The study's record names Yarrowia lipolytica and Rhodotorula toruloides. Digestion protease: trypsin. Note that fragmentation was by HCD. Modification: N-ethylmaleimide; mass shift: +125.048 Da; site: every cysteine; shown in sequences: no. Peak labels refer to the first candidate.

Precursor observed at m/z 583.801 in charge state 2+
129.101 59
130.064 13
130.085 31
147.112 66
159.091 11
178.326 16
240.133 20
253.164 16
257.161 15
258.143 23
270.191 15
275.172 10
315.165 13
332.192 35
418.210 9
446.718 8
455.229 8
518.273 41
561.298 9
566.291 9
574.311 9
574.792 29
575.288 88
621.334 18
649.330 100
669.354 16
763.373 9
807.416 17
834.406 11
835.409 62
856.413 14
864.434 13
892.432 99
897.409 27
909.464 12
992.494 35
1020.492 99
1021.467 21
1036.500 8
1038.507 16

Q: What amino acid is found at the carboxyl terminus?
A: Residue: lysine (K).

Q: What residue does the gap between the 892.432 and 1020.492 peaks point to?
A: The separation is 128.060, consistent with glutamine (Q) at residue mass 128.059.

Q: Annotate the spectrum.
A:
147.112: y1
275.172: y2
332.192: y3
518.273: y4
897.409: y7
270.191: b2
649.330: b5
835.409: b6
418.210: b6^2+
892.432: b7
446.718: b7^2+
1020.492: b8
129.101: y1-H2O
130.085: y1-NH3
257.161: y2-H2O
258.143: y2-NH3
315.165: y3-NH3
253.164: b2-NH3
621.334: a5
807.416: a6
864.434: a7
992.494: a8
574.792: parent-H2O^2+
575.288: parent-NH3^2+
159.091: W immonium

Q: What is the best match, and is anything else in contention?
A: LRSYEWGQK (99%)

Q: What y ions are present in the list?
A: y1, y2, y3, y4 and y7.

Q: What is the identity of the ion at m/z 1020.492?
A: The signal at m/z 1020.492 is annotated b8: the first 8 residues (LRSYEWGQ), charge 1+.

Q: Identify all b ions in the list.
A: b2, b5, b6, b7 and b8.

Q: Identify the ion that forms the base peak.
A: The ion b5 accounts for m/z 649.330: the first 5 residues (LRSYE), charge 1+.